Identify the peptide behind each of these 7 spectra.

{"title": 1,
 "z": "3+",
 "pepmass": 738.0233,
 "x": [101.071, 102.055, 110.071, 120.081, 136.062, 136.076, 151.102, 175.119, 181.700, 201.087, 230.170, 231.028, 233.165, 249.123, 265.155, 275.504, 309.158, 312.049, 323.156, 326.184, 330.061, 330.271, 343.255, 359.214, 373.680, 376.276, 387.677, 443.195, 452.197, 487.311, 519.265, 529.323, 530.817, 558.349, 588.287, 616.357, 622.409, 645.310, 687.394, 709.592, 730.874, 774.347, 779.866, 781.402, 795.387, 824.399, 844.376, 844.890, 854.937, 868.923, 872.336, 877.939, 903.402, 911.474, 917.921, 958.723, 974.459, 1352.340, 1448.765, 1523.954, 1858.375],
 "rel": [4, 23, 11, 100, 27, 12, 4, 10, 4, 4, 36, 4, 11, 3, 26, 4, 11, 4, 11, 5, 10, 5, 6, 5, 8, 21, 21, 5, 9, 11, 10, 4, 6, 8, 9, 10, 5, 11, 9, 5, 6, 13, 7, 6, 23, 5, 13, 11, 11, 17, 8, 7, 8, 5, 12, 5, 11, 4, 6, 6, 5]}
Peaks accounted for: 102.055 -> imm(E), 120.081 -> imm(F), 201.087 -> int EA, 230.170 -> whole tag, 265.155 -> y2, 487.311 -> int EK[TMT6plex], 519.265 -> b3, 558.349 -> int AEK[TMT6plex], 588.287 -> b4-H3PO4, 616.357 -> int EK[TMT6plex]E, 645.310 -> b5-H3PO4, 687.394 -> int EAEK[TMT6plex], 730.874 -> b10-H3PO4++, 774.347 -> b6-H3PO4, 779.866 -> b10++, 795.387 -> b11-H3PO4++, 844.376 -> b11++, 868.923 -> b12-H3PO4++, 872.336 -> b6, 903.402 -> b7-H3PO4, 917.921 -> b12++, 974.459 -> b13++
Peptide: [TMT6plex]-SSDS[Phospho]GEEAEK[TMT6plex]EFIFV (probable, 95%)
Residues whose order the peaks leave open: S1-D3, S4-E6, E7-K10, F14-V15

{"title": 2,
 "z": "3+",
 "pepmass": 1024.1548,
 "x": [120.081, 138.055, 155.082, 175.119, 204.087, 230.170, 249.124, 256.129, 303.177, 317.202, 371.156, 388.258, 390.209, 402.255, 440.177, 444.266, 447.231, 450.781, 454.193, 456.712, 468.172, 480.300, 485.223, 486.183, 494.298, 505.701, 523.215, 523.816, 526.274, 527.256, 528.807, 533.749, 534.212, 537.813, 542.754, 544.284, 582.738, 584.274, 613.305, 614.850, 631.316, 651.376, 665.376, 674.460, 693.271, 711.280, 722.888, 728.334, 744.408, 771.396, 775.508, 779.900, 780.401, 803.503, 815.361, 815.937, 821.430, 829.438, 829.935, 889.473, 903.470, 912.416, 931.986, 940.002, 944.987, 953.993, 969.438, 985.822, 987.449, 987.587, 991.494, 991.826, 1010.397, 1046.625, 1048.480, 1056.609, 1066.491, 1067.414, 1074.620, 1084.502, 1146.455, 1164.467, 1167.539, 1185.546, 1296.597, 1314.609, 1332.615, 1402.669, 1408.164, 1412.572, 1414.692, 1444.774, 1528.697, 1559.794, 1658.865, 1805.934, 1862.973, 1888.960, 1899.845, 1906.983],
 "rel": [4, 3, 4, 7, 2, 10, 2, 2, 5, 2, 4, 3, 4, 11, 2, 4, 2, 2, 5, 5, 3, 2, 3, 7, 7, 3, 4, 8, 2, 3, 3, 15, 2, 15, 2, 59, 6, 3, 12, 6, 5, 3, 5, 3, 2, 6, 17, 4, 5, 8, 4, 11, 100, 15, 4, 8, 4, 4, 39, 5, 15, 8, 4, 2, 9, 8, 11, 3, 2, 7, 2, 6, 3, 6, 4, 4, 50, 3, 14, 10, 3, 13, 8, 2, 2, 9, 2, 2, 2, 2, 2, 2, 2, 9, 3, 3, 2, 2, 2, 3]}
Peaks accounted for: 120.081 -> imm(F), 155.082 -> int PG, 175.119 -> y1, 230.170 -> whole tag, 249.124 -> int FT, 256.129 -> int PGT, 303.177 -> y2, 317.202 -> b1, 371.156 -> int PGTD, 390.209 -> y3, 402.255 -> b3++, 447.231 -> y4, 450.781 -> b4++, 454.193 -> int PGPSD, 456.712 -> y9-H3PO4++, 485.223 -> y10-H3PO4++, 486.183 -> int PGTDD, 494.298 -> b5++, 505.701 -> y9++, 526.274 -> y5-H2O, 527.256 -> y5-NH3, 528.807 -> b6-H2O++, 533.749 -> y11-H3PO4++, 534.212 -> y10++, 537.813 -> b6++, 544.284 -> y5, 582.738 -> y11++, 584.274 -> y12-H3PO4++, 613.305 -> y6-H3PO4, 614.850 -> b8++, 665.376 -> b9++, 674.460 -> b2, 693.271 -> y6-H2O, 711.280 -> y6, 722.888 -> b10++, 728.334 -> y7-H3PO4, 771.396 -> b11-H2O++, 775.508 -> a3, 780.401 -> b11++, 803.503 -> b3, 815.361 -> y8-H3PO4, 821.430 -> b12-NH3++, 829.935 -> b12++, 903.470 -> b13++, 912.416 -> y9-H3PO4, 944.987 -> b14-H2O++, 953.993 -> b14++, 969.438 -> y10-H3PO4, 987.587 -> b5, 991.494 -> p-H3PO4+++, 991.826 -> p-H3PO4+++ iso1, 1010.397 -> y9, 1046.625 -> a6, 1056.609 -> b6-H2O, 1066.491 -> y11-H3PO4, 1067.414 -> y10, 1074.620 -> b6, 1146.455 -> y11-H2O, 1164.467 -> y11, 1167.539 -> y12-H3PO4, 1314.609 -> y13-H3PO4, 1332.615 -> b22-NH3++, 1412.572 -> y13, 1444.774 -> b10, 1528.697 -> y15-H3PO4, 1559.794 -> b11, 1658.865 -> b12, 1805.934 -> b13, 1888.960 -> b14-H2O, 1906.983 -> b14
Peptide: [TMT6plex]-SK[TMT6plex]EPSSPGTDDVFTPGPSDS[Phospho]PGSQR (secure, 99%)
Residues whose order the peaks leave open: P7-G8, P17-D19

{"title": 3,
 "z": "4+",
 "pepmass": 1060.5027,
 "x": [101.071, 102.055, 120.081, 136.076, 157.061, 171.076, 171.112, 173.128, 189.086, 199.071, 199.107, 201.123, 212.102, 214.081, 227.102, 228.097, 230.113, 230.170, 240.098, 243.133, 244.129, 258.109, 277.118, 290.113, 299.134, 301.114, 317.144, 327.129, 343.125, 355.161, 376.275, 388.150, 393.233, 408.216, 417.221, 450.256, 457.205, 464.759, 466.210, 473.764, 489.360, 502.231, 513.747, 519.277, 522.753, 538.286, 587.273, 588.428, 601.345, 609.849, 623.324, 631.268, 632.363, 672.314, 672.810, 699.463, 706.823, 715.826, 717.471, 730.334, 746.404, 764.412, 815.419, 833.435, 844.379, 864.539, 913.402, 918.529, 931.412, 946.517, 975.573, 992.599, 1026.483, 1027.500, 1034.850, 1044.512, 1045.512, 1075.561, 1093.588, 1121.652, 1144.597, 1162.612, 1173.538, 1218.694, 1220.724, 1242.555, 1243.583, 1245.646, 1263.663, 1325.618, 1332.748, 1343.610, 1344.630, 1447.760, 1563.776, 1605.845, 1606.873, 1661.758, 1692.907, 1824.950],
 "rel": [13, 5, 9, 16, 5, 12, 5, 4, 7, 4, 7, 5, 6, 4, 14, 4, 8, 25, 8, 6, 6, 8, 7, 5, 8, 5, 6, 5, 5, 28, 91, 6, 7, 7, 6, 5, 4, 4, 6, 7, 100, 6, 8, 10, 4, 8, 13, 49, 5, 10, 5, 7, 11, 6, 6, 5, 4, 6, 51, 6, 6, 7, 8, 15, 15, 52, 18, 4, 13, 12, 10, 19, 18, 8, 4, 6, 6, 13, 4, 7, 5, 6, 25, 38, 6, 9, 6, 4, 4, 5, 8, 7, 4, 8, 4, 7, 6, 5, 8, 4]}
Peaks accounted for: 101.071 -> imm(Q), 102.055 -> imm(E), 120.081 -> imm(F), 136.076 -> imm(Y), 171.076 -> int ST-H2O, 171.112 -> int GI, 173.128 -> int SL-CO, 189.086 -> int ST, 199.107 -> int PE-CO, 201.123 -> int SL, 212.102 -> int NP, 227.102 -> int PE, 230.113 -> int TQ, 230.170 -> whole tag, 240.098 -> int EQ-H2O, 243.133 -> int LE, 258.109 -> int EQ, 277.118 -> int FE, 299.134 -> int STQ-H2O, 317.144 -> int STQ, 327.129 -> int DNP, 355.161 -> int PEQ, 376.275 -> y1, 393.233 -> b1, 450.256 -> b2, 489.360 -> y2, 502.231 -> int PEQF, 519.277 -> b3-H3PO4, 588.428 -> y3, 609.849 -> y8++, 631.268 -> int PEQFE, 632.363 -> b4-H3PO4, 699.463 -> y4-H2O, 717.471 -> y4, 730.334 -> b4, 746.404 -> b5-H3PO4, 833.435 -> b6-H3PO4, 844.379 -> b5, 864.539 -> y5, 913.402 -> b6-H2O, 931.412 -> b6, 946.517 -> b7-H3PO4, 975.573 -> y6-NH3, 992.599 -> y6, 1026.483 -> b7-H2O, 1075.561 -> b8-H3PO4, 1173.538 -> b8, 1218.694 -> y8, 1242.555 -> b9-H2O, 1343.610 -> b10-H2O, 1447.760 -> y10, 1605.845 -> y12
Peptide: [TMT6plex]-YGS[Phospho]LNSLESTSSSGIGSYSTQMSGTDNPEQFEVLK[TMT6plex] (secure, 99%)
Residues whose order the peaks leave open: S3-L4, L7-E8, S9-S23, G24-T25, D26-N27, P28-E29

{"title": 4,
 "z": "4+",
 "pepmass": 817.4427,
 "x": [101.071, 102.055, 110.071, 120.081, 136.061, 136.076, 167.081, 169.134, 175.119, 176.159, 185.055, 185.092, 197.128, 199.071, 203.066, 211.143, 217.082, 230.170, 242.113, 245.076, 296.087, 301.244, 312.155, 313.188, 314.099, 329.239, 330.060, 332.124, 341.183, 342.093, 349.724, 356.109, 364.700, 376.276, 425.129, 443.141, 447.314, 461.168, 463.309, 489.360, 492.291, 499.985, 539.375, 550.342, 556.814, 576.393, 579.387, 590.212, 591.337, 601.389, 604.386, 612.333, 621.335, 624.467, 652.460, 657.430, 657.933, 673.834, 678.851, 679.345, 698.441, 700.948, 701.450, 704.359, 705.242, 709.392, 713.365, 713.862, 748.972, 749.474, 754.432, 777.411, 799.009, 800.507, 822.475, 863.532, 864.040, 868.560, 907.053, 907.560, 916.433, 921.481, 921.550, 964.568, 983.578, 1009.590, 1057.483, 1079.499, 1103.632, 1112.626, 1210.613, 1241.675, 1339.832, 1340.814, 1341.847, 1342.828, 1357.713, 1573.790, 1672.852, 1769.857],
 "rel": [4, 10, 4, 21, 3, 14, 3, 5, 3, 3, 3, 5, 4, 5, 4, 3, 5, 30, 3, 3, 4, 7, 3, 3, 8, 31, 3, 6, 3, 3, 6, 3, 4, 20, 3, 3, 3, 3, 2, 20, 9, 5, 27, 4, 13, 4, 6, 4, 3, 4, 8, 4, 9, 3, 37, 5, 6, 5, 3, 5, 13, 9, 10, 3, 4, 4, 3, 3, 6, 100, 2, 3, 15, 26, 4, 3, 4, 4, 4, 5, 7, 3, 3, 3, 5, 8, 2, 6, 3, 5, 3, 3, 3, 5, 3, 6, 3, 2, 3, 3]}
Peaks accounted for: 102.055 -> imm(E), 120.081 -> imm(F), 167.081 -> int PS-H2O, 169.134 -> int VP-CO, 185.055 -> int DS-H2O, 185.092 -> int PS, 197.128 -> int VP, 199.071 -> int SE-H2O, 203.066 -> int DS, 211.143 -> int PL, 217.082 -> int SE, 230.170 -> whole tag, 242.113 -> int PSG, 245.076 -> int DE, 301.244 -> a1, 312.155 -> int PVD, 329.239 -> b1, 341.183 -> int VPSG, 376.276 -> y1, 489.360 -> y2, 499.985 -> y10+++, 539.375 -> b3, 579.387 -> y6++, 601.389 -> int SGVK[TMT6plex], 604.386 -> y3, 624.467 -> a4, 652.460 -> b4, 657.430 -> y8++, 657.933 -> y8++ iso1, 698.441 -> int PSGVK[TMT6plex], 700.948 -> y9++, 701.450 -> y9++ iso1, 749.474 -> y10++, 799.009 -> y11++, 800.507 -> y5, 863.532 -> y12++, 864.040 -> y12++ iso1, 907.053 -> y13++, 907.560 -> y13++ iso1, 964.568 -> y14++, 983.578 -> b7-H3PO4, 1112.626 -> b8-H3PO4
Peptide: [TMT6plex]-VPLLFS[Phospho]DEEDSEVPSGVK[TMT6plex]PVDLK[TMT6plex] (secure, 99%)
Residues whose order the peaks leave open: P2-L3, F5-E9, G16-V17, P19-V20

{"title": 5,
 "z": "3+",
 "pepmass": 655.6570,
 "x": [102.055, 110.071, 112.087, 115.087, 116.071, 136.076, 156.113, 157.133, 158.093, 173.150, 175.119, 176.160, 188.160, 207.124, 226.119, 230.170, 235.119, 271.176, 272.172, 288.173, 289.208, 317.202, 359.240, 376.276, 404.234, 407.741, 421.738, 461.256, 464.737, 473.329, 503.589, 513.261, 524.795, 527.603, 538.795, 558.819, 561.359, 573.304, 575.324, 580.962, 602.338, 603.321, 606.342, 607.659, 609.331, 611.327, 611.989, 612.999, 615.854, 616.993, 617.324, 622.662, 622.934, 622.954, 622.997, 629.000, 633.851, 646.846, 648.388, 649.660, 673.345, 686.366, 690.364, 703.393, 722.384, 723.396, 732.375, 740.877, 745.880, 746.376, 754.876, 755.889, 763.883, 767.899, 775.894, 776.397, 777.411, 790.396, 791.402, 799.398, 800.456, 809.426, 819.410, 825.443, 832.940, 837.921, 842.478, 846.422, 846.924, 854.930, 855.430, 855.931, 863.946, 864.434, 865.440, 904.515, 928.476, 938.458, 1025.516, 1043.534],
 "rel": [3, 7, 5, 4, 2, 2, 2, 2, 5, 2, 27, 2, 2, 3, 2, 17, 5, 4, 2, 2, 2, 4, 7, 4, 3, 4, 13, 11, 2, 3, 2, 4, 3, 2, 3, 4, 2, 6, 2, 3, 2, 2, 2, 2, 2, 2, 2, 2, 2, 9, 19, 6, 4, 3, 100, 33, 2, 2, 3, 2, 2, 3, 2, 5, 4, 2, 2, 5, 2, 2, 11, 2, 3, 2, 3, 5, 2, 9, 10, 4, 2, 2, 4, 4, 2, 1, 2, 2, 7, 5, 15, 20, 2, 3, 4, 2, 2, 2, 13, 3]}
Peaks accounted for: 102.055 -> imm(E), 110.071 -> imm(H), 112.087 -> imm(R-NH3), 158.093 -> y1-NH3, 175.119 -> y1, 207.124 -> int PH-CO, 226.119 -> int PQ, 230.170 -> whole tag, 235.119 -> int PH, 271.176 -> y2-NH3, 289.208 -> a1, 317.202 -> b1, 359.240 -> y3, 404.234 -> b2, 421.738 -> b6++, 461.256 -> b3, 464.737 -> y8-H3PO4++, 513.261 -> y9-H3PO4++, 538.795 -> b8++, 573.304 -> b9-H3PO4++, 622.997 -> p-H3PO4+++, 686.366 -> b5, 722.384 -> y6, 732.375 -> y13-H3PO4++, 754.876 -> b12-H3PO4++, 775.894 -> y14-H3PO4++, 776.397 -> y14-H3PO4++ iso1, 790.396 -> b13-H3PO4++, 791.402 -> y7-H3PO4, 825.443 -> b6-NH3, 1025.516 -> y9-H3PO4
Peptide: [TMT6plex]-SSGPQRPHS[Phospho]FSEALR (secure, 99%)
Residues whose order the peaks leave open: P4-Q5, P7-H8, F10-E12, A13-L14

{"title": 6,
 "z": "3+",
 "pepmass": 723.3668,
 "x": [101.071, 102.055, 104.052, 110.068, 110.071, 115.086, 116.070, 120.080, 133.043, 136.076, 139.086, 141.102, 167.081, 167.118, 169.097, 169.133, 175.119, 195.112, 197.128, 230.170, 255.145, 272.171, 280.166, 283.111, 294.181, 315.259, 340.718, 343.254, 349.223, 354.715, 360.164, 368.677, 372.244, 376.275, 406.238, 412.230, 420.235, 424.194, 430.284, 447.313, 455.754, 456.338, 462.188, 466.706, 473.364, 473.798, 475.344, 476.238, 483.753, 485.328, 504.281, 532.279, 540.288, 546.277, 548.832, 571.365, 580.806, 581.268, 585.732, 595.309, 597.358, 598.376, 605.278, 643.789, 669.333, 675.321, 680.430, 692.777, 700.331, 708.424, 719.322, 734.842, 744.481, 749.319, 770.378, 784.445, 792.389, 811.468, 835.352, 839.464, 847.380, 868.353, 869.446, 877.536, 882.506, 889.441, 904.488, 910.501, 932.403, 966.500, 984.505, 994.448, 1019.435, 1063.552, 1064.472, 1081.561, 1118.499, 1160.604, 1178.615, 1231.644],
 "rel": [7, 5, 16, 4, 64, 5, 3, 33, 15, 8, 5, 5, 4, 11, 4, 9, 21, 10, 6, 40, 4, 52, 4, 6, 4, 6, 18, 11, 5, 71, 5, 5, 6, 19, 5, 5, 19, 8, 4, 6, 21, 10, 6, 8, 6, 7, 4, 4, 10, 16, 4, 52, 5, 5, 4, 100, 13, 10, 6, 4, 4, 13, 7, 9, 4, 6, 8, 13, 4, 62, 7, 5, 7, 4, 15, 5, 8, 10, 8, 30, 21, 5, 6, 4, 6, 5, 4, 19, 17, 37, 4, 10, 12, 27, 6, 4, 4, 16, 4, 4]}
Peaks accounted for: 101.071 -> imm(Q), 102.055 -> imm(E), 104.052 -> imm(M), 110.071 -> imm(H), 141.102 -> int AP-CO, 167.118 -> int PP-CO, 169.097 -> int AP, 169.133 -> int PV-CO, 175.119 -> y1, 195.112 -> int PP, 197.128 -> int PV, 230.170 -> whole tag, 255.145 -> y2-NH3, 272.171 -> y2, 294.181 -> int PPV, 315.259 -> a1, 343.254 -> b1, 354.715 -> b4++, 412.230 -> y4-H3PO4, 420.235 -> b5++, 455.754 -> b6++, 456.338 -> b2, 483.753 -> y9-H3PO4++, 504.281 -> b7++, 532.279 -> y10-H3PO4++, 540.288 -> y5-H3PO4, 571.365 -> b3, 580.806 -> y11-H3PO4++, 581.268 -> y10++, 669.333 -> y6-H3PO4, 680.430 -> a4, 708.424 -> b4, 770.378 -> y7-H3PO4, 811.468 -> a5, 839.464 -> b5, 868.353 -> y7, 869.446 -> y8-H3PO4, 882.506 -> a6, 910.501 -> b6, 966.500 -> y9-H3PO4, 1063.552 -> y10-H3PO4, 1064.472 -> y9, 1160.604 -> y11-H3PO4, 1231.644 -> y12-H3PO4
Peptide: [TMT6plex]-LLDHMAPPPVTEQAS[Phospho]PR (secure, 99%)
Residues whose order the peaks leave open: P9-V10, T11-S15

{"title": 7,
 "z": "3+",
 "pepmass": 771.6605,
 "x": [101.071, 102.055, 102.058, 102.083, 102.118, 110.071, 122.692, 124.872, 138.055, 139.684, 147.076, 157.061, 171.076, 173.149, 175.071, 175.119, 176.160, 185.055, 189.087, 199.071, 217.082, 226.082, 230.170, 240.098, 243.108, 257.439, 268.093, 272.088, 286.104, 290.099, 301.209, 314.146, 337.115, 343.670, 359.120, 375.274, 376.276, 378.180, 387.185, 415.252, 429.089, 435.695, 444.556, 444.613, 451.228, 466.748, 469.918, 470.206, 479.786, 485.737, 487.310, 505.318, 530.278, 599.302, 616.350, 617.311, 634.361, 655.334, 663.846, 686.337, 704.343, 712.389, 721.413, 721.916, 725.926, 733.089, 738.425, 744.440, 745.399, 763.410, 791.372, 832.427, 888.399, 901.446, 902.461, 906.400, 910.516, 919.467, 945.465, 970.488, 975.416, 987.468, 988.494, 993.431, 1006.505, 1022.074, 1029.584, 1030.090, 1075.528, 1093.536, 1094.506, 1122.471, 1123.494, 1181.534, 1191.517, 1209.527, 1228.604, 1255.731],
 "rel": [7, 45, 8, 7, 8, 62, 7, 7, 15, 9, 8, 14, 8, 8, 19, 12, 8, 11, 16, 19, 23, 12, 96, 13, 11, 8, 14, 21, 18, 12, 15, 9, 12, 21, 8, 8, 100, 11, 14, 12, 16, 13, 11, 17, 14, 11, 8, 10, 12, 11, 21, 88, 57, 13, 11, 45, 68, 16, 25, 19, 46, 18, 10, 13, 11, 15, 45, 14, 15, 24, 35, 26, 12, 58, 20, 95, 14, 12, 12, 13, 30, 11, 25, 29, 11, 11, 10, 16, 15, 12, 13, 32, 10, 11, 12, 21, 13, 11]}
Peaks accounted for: 102.055 -> imm(E), 147.076 -> int SS-CO, 157.061 -> int SS-H2O, 175.071 -> int SS, 189.087 -> int SE-CO, 199.071 -> int SE-H2O, 217.082 -> int SE, 230.170 -> whole tag, 272.088 -> int DSS-H2O, 290.099 -> int DSS, 301.209 -> b1, 376.276 -> y1, 415.252 -> b3, 487.310 -> y2-H2O, 505.318 -> y2, 530.278 -> b4, 599.302 -> b5-H2O, 616.350 -> y3-H2O, 617.311 -> b5, 634.361 -> y3, 686.337 -> b6-H2O, 704.343 -> b6, 745.399 -> y4-H2O, 763.410 -> y4, 791.372 -> b7, 832.427 -> y5-H3PO4, 888.399 -> b8-H2O, 906.400 -> b8, 919.467 -> y6-H3PO4, 975.416 -> b9-H2O, 993.431 -> b9, 1006.505 -> y7-H3PO4, 1093.536 -> y8-H3PO4, 1122.471 -> b10, 1191.517 -> y8, 1209.527 -> b11
Peptide: [TMT6plex]-AGGDSSSDSESSSS[Phospho]EEEK[TMT6plex] (probable, 85%); or [TMT6plex]-AGGDSSSDSESSS[Phospho]SEEEK[TMT6plex] (outside chance, 10%)
Residues whose order the peaks leave open: S12-S14

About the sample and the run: In terms of species, the sample is from Rattus norvegicus. Digestion: trypsin. The spectra were recorded on LTQ Orbitrap Elite.